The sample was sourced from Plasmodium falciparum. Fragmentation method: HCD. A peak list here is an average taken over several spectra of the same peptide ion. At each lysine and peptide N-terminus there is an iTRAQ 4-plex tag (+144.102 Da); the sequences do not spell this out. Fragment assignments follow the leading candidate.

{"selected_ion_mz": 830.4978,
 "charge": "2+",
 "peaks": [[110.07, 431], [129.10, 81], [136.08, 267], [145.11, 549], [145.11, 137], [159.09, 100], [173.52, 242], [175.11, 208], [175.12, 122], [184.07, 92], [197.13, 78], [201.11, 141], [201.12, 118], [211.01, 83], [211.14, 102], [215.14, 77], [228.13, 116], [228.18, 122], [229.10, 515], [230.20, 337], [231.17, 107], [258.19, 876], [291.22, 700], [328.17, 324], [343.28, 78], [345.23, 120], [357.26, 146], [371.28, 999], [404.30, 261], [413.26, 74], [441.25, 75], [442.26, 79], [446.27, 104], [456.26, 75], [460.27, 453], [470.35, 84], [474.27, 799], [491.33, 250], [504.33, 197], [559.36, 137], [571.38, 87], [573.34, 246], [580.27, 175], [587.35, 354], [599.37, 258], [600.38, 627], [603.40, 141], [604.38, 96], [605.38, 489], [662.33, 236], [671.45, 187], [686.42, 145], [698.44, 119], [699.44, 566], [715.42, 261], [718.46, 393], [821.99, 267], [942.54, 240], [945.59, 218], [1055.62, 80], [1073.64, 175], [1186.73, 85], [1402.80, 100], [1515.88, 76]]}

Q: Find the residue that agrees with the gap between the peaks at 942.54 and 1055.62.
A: Difference 113.08, in line with leucine or isoleucine (L/I) (residue mass 113.08).

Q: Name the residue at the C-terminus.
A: That is lysine (K).

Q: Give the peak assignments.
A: 291.22 is y1 +K | 404.30 is y2 +L | 491.33 is y3 +S | 605.38 is y4 +N | 718.46 is y5 +I | 945.59 is y7 +NI | 1073.64 is y8 +Q | 1186.73 is y9 +L | 1402.80 is y11 +SE | 258.19 is b1 +I | 345.23 is b2 +S | 474.27 is b3 +E | 587.35 is b4 +L | 715.42 is b5 +Q | 942.54 is b7 +NI | 1055.62 is b8 +I | 456.26 is b3-H2O | 230.20 is a1 | 446.27 is a3 | 559.36 is a4 | 821.99 is prec-NH3++ | 145.11 is tag ion

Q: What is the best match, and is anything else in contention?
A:
1. ISELQNIINSLK (0.99)

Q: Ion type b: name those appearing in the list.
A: b1, b2, b3, b4, b5, b7 and b8.

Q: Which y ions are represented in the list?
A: y1, y2, y3, y4, y5, y7, y8, y9 and y11.

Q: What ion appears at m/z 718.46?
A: The peak at m/z 718.46 is y5: the last 5 residues (INSLK), charge 1+.